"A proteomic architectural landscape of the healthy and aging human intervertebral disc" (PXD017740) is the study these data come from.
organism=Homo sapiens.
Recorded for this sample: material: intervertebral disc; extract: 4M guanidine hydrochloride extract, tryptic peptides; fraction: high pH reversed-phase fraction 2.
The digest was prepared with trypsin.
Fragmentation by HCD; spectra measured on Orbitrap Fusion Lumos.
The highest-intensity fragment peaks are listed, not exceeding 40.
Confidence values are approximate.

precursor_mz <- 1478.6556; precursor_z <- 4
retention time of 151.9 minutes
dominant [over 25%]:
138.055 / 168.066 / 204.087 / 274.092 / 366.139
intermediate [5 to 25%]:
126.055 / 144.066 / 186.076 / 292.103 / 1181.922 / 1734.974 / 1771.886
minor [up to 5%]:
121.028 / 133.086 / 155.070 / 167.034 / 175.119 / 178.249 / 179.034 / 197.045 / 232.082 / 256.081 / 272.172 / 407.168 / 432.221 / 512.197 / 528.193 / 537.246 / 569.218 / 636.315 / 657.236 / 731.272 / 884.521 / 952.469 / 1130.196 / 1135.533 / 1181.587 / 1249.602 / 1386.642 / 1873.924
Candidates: no peptide assigned
Neutral mass: 5910.593 Da